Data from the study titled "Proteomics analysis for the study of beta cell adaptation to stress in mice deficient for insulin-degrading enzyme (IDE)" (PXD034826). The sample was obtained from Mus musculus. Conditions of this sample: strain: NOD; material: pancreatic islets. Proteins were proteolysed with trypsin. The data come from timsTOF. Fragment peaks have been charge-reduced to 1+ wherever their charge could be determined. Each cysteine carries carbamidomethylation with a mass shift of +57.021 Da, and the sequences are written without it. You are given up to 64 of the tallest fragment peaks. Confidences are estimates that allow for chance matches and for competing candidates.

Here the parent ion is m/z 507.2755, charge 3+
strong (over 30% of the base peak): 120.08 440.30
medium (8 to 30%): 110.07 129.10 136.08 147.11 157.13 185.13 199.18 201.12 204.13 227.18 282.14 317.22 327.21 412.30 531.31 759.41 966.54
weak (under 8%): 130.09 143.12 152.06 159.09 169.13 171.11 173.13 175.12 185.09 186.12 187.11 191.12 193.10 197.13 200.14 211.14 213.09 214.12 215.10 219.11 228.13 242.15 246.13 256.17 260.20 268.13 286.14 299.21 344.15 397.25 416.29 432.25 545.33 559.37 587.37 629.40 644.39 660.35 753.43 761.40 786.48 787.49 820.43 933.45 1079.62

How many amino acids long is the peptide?
Residue count: 14.

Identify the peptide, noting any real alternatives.
1) RLGIFGDTEDVLGK (99%)

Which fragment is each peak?
120.08: immonium F, 129.10: y1-H2O, 130.09: y1-NH3, 143.12: LG-CO internal, 147.11: y1, 171.11: LG internal, 186.12: y2-H2O, 187.11: y2-NH3, 204.13: y2, 215.10: DV internal, 299.21: y3-H2O, 317.22: y3, 412.30: a4, 416.29: y4, 440.30: b4, 531.31: y5, 559.37: a5, 587.37: b5, 644.39: b6, 660.35: y6, 759.41: b7, 761.40: y7, 933.45: y9

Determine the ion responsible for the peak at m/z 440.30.
What appears at m/z 440.30 is b4, namely the first 4 residues (RLGI), charge 1+.